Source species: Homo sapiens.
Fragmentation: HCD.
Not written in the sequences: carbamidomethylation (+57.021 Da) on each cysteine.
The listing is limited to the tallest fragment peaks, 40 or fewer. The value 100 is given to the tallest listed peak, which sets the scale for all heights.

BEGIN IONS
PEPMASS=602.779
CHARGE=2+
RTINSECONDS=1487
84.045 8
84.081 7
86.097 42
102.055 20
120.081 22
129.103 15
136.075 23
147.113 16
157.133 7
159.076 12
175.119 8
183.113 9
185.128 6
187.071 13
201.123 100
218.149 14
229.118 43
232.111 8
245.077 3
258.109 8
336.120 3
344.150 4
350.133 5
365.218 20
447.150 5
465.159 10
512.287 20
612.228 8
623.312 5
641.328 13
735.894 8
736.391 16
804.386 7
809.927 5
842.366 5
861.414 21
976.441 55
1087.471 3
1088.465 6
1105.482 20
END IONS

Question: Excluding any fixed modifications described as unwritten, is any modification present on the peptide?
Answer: No, none.

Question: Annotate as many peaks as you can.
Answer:
147.11 y1 +K
218.15 y2 +A
365.22 y3 +F
512.29 y4 +F
641.33 y5 +E
804.39 y6 +Y
861.41 y7 +G
976.44 y8 +D
1105.48 y9 +E
229.12 b2 +VE
129.10 y1-H2O
623.31 y5-H2O
1087.47 y9-H2O
1088.47 y9-NH3
201.12 a2
245.08 ED internal
336.12 DGY internal
350.13 GYE internal
465.16 EDGY internal
84.05 Imm-E-H2O
84.08 Imm-K-NH3
102.06 Imm-E
120.08 Imm-F
136.08 Imm-Y

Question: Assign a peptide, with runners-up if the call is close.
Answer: VEDGYEFFAK
Confidence: very strong, 99%

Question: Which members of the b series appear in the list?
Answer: b2.

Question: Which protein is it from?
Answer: Serine/threonine-protein phosphatase PP1-alpha catalytic subunit (PPP1CA, P62136), residues 251 to 260 (other genes whose proteins hold it: 2).

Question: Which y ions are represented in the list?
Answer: y1, y2, y3, y4, y5, y6, y7, y8 and y9.

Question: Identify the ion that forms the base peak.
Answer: The peak at m/z 201.123 comes from a2, that is, the first 2 residues (VE), charge 1+, minus CO.